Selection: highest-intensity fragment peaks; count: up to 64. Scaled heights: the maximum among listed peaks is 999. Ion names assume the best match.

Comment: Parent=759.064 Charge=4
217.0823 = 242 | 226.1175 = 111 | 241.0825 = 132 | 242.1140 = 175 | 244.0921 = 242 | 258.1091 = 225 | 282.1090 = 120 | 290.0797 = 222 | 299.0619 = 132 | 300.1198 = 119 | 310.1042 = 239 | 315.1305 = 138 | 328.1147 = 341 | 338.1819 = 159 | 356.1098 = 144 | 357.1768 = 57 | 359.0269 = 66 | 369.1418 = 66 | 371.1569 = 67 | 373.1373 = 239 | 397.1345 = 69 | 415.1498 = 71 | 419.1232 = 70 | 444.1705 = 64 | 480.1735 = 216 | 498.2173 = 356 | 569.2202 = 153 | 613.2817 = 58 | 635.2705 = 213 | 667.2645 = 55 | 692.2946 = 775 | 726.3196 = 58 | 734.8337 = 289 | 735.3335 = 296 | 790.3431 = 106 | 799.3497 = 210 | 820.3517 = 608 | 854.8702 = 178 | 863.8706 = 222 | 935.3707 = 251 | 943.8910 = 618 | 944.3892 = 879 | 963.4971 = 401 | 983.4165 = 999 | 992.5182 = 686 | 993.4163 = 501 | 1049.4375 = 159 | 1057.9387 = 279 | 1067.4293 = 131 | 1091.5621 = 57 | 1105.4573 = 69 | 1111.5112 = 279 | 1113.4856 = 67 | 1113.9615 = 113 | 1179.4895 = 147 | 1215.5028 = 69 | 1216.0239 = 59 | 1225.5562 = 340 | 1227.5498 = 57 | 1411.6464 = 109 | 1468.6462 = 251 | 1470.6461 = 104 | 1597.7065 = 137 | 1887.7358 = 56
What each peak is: y2 +YR = 338.1819 | y3 +C(+57.02) = 498.2173 | y4 +H = 635.2705 | y5 +G = 692.2946 | y6 +Q = 820.3517 | y7 +Y = 983.4165 | y8 +K = 1111.5112 | y9 +N = 1225.5562 | y9++ = 613.2817 | y10 +W = 1411.6464 | y11 +G = 1468.6462 | y11++ = 734.8337 | y12 +E = 1597.7065 | y12++ = 799.3497 | y13++ +E = 863.8706 | y14++ +C(+57.02) = 943.8910 | y15++ +V = 993.4163 | y16++ +E = 1057.9387 | y18++ +DQ = 1179.4895 | b2 +ES = 217.0823 | y11-NH3++ = 726.3196 | y12-H2O++ = 790.3431 | y13-H2O++ = 854.8702 | y14-NH3++ = 935.3707 | y16-NH3++ = 1049.4375 | b3-H2O = 328.1147 | b4-H2O = 415.1498 | int(DQ) = 244.0921 | int(QE) = 258.1091 | int(C(+57.02)E) = 290.0797 | int(ADQ) = 315.1305 | int(QEV) = 357.1768 | int(DQE) = 373.1373 | int(C(+57.02)EE) = 419.1232 | int(ADQE) = 444.1705 | y11++ isotope = 735.3335 | y14++ isotope = 944.3892
Putative peptide: ESESTAADQEVC(+57.02)EEGWNKYQGHC(+57.02)YR [99%]
Mods: carbamidomethylation on C12 and carbamidomethylation on C23; Calculated monoisotopic mass: 3032.2301 Da; Explained intensity: 74%; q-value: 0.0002; Neutral mass: 3032.227 Da

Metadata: Sample source (organism): Homo sapiens. Recorded for this sample: material: cartilage; clinical group: osteoarthritis. Protease: trypsin. The peptide ions were fragmented by HCD; the mass spectrometer was Q Exactive.